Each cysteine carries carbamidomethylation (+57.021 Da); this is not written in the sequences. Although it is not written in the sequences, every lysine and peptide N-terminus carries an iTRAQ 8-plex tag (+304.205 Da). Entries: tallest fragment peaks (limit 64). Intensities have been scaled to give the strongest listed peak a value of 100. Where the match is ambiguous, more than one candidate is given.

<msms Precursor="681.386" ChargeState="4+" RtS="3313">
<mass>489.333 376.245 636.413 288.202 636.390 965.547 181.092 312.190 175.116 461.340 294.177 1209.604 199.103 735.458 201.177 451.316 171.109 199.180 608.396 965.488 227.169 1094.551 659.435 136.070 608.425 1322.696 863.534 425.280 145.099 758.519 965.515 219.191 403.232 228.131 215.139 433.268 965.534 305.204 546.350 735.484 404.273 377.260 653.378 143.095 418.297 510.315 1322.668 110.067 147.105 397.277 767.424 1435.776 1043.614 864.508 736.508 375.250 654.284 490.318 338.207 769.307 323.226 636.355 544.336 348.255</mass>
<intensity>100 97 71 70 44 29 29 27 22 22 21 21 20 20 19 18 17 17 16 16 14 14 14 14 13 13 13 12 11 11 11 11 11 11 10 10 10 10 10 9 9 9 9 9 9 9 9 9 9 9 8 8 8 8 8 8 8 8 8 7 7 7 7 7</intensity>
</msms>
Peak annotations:
175.116,y1 +R
288.202,y2 +L
403.232,y3 +D
653.378,y5 +HL
767.424,y6 +N
965.515,y8 +PT
1094.551,y9 +E
1209.604,y10 +D
1322.668,y11 +L
1435.776,y12 +L
376.245,b1 +A
489.333,b2 +L
636.413,b3 +F
735.458,b4 +V
863.534,b5 +Q
636.355,y5-NH3
1043.614,b7-H2O
348.255,a1
461.340,a2
608.396,a3
215.139,int TL
312.190,int PTL
Possible peptides:
* ALFVQPTLLLLDEPTNHLDLR: 99%
Modified residues: only the fixed ones | Calculated mass: 2721.5372 Da | Explained intensity: 52% | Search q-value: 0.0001 | Residues whose order the peaks leave open: P6-L9, P14-T15, H17-L18

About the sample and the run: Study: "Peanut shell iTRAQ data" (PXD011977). Sample organism: Arachis hypogaea. The digest was prepared with trypsin. The instrument in this experiment was TripleTOF 5600.